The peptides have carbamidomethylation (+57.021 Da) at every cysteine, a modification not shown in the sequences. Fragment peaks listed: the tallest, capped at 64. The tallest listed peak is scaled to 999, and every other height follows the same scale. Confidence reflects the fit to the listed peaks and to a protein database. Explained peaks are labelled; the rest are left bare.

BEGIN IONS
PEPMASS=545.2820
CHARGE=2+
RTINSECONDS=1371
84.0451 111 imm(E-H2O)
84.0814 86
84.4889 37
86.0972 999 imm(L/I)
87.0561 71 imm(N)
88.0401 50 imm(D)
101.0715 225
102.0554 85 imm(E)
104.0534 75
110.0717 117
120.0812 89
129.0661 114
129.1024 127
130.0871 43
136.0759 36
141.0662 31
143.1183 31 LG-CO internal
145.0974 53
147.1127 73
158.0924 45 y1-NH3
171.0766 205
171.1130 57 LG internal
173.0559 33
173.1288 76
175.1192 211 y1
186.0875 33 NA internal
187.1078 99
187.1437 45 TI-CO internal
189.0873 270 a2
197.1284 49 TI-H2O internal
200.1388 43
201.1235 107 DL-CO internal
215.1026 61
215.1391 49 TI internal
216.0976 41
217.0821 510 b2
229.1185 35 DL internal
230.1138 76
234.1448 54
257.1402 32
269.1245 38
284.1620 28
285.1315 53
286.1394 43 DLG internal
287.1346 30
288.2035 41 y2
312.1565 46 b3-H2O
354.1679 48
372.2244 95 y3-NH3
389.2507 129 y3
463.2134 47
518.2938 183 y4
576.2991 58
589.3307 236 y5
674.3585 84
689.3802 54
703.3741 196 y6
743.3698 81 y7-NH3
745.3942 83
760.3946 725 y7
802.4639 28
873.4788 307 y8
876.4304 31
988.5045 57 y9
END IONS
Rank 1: TDLGNAETIR, probability 99%
Monoisotopic mass: 1088.5462 Da | Precursor error: +3.0 ppm | Intensity explained: 67% | Order not fixed by the main ion series: none

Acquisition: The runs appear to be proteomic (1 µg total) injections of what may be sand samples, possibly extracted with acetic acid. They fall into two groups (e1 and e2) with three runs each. Digest: trypsin. Fragmentation: HCD.